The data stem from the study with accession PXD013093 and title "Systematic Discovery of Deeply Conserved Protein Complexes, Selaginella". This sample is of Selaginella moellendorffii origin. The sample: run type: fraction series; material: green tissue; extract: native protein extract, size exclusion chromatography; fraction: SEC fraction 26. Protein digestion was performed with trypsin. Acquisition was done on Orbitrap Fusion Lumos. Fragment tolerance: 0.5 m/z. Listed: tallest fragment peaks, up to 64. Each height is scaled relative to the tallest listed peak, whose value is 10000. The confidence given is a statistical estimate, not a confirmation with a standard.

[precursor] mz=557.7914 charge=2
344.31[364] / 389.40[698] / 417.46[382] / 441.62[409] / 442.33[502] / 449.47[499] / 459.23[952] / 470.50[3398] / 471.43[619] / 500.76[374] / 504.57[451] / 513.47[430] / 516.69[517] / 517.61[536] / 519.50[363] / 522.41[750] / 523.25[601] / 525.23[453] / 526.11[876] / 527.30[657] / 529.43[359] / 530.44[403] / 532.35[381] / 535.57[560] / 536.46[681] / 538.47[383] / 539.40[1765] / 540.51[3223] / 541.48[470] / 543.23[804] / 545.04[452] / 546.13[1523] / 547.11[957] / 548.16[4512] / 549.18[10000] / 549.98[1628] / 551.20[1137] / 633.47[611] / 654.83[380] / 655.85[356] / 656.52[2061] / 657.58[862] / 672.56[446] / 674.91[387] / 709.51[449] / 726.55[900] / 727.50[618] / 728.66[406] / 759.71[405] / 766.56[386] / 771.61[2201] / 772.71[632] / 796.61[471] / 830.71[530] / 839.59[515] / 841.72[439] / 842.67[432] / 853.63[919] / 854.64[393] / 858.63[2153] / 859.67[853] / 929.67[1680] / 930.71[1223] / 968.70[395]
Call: ANASDPAVLEK, probability 99%
Modifications: none | Molecular formula: C47H79N13O18 | Intensity explained: 50% | Organism: Selaginella moellendorffii
Labelled peaks:
389.40 → y3
656.52 → y6
771.61 → y7
858.63 → y8
929.67 → y9
344.31 → b4
459.23 → b5
726.55 → b8
839.59 → b9
968.70 → b10
470.50 → y4-H2O
442.33 → b5-NH3
538.47 → b6-H2O
539.40 → b6-NH3
709.51 → b8-NH3
549.18 → precursor-H2O^2
657.58 → y6 isotope
772.71 → y7 isotope
859.67 → y8 isotope
930.71 → y9 isotope